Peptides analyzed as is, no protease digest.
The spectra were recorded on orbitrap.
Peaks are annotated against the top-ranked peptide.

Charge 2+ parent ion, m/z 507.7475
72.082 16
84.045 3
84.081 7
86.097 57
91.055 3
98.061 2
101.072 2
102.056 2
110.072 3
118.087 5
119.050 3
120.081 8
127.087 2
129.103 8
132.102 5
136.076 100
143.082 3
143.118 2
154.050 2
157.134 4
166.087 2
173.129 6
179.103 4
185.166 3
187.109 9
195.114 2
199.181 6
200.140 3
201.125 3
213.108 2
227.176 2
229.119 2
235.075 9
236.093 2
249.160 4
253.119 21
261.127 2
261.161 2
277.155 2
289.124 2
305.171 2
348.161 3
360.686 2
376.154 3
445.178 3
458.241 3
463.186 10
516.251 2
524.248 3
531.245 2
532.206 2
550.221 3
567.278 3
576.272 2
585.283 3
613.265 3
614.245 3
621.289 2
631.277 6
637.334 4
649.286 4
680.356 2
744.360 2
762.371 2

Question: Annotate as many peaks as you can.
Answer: 253.119 -> y(2) +YA; 235.075 -> b(2) +SM(ox); 348.161 -> b(3) +L; 463.186 -> b(4) +D; 550.221 -> b(5) +S; 649.286 -> b(6) +V; 762.371 -> b(7) +L; 445.178 -> b(4)-H2O; 532.206 -> b(5)-H2O; 631.277 -> b(6)-H2O; 744.360 -> b(7)-H2O; 621.289 -> a(6); 187.109 -> internal SV; 201.125 -> internal LD-CO; 229.119 -> internal LD; 249.160 -> internal LY-CO; 261.127 -> internal M(ox)L; 277.155 -> internal LY; 376.154 -> internal M(ox)LD; 72.082 -> Imm-V; 86.097 -> Imm-L/I; 136.076 -> Imm-Y

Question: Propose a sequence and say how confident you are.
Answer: SM(ox)LDSVLYA, 0.99